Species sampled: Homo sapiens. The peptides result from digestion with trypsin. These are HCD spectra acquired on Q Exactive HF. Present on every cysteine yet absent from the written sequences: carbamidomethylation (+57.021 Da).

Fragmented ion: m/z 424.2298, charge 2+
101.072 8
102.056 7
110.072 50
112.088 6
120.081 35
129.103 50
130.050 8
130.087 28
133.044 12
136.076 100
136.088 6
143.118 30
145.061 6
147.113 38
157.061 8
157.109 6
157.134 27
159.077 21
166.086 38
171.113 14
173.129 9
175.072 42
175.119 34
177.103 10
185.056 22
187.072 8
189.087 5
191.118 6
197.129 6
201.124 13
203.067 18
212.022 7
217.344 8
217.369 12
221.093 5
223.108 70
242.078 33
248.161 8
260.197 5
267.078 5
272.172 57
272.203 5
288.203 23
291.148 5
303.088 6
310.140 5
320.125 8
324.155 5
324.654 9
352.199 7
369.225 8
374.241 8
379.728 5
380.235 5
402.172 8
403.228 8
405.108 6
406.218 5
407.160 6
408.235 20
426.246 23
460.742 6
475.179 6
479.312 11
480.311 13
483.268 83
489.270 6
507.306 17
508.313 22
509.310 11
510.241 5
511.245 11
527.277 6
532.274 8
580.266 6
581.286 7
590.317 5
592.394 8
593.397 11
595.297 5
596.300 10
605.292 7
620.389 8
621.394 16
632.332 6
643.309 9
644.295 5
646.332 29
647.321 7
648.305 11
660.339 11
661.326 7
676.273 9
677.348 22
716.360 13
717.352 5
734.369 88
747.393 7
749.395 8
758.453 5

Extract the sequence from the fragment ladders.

Charge 2+ and m/z 424.2298 put the neutral mass of the precursor at 846.445 Da.

Stepping through the y ions from the C-terminus, beginning from water plus a proton (19.018):
y1 147.113: +128.095 = K
y2 260.197: +113.084 = L/I
y3 374.241: +114.044 = N
y4 489.270: +115.029 = D
y5 590.317: +101.047 = T
y6 677.348: +87.031 = S
y7 734.369: +57.021 = G
From the last y ion up to MH+: 113.08 = L/I

Match: IGSTDNIK, calculated mass 846.445 Da. The ladders do not distinguish L from I.

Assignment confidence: 99%
Fragment annotation: y1 = 147.11, y2 = 260.20, y3 = 374.24, y4 = 489.27, y5 = 590.32, y6 = 677.35, y7 = 734.37, b2 = 171.11, y1-H2O = 129.10, y1-NH3 = 130.09, y7-H2O = 716.36, a2 = 143.12
Likely also present: DSYGGPPR (2+, m/z 424.70): y1 = 175.12, b2 = 203.07, y2 = 272.17, y3 = 369.23, y4 = 426.25, y5 = 483.27, y6 = 646.33